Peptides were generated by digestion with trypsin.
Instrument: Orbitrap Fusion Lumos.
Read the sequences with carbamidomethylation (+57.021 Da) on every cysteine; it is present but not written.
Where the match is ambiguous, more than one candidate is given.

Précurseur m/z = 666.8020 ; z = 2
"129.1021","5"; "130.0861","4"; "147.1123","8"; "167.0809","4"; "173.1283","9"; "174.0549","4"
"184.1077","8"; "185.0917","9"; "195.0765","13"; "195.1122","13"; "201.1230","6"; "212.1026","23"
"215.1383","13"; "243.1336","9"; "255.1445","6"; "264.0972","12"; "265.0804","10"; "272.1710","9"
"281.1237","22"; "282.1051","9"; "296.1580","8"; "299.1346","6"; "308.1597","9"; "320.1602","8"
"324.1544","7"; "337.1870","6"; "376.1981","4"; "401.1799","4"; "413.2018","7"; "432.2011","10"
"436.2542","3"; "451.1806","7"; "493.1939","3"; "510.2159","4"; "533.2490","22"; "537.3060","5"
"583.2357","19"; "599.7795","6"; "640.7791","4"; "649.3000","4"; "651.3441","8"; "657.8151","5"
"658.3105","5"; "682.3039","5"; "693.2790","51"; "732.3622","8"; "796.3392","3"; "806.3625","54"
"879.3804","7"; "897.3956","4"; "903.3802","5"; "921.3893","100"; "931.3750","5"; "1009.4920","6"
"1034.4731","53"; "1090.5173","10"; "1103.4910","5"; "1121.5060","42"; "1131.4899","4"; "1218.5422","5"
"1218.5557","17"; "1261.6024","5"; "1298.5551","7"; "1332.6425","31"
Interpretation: NPSIDLCTCPR (90%)
Modified residues: only the fixed ones | Chemical formula: C53H89N17O19S2 | Theoretical neutral mass: 1331.5962 Da | Matched intensity: 63% | Bonds covered: 9 of 10 | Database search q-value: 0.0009 | Measured neutral mass: 1331.589 Da
Ion assignments: 272.1710 is y2, 432.2011 is y3, 533.2490 is y4, 693.2790 is y5, 806.3625 is y6, 921.3893 is y7, 1034.4731 is y8, 1121.5060 is y9, 1218.5557 is y10, 212.1026 is b2, 299.1346 is b3, 255.1445 is y2-17, 903.3802 is y7-18, 1103.4910 is y9-18, 195.0765 is b2-17, 281.1237 is b3-18, 282.1051 is b3-17, 510.2159 is b5-17, 184.1077 is a2, 167.0809 is internal PS-18, 173.1283 is internal SI-28, 185.0917 is internal PS, 201.1230 is internal SI, 413.2018 is internal PSID